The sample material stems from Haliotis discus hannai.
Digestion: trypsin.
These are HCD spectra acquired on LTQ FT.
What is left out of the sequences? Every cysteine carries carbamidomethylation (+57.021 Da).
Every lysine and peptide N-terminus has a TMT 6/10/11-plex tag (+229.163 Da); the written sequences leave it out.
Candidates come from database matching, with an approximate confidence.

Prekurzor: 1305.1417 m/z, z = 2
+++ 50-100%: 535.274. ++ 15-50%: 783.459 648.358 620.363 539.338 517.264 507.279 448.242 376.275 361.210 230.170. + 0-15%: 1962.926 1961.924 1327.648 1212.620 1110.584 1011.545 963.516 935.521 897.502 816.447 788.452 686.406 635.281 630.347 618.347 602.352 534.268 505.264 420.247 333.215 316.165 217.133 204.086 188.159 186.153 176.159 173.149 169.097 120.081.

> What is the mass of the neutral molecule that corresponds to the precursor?
(m/z − 1.00728) × 2 = 2608.269 Da.

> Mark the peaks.
y1	376.28
y2	539.34
y3	686.41
y4	783.46
y5	897.50
y6	1011.55
y8	1212.62
y9	1327.65
y15	1961.92
b1	361.21
b2	448.24
b3	535.27
b4	648.36
b6	816.45
b7	963.52
b8	1110.58
b3-H2O	517.26
b4-H2O	630.35
a1	333.22
a2	420.25
a3	507.28
a4	620.36
a6	788.45
a7	935.52
int. PA	169.10
int. PAF	316.17
int. PAFFGD	635.28
imm. F	120.08
intact tag	230.17
y15 iso1	1962.93

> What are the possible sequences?
MSSIPAFFGDDSNNNPFYK
Confidence: 0.99

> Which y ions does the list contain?
y1, y2, y3, y4, y5, y6, y8, y9 and y15.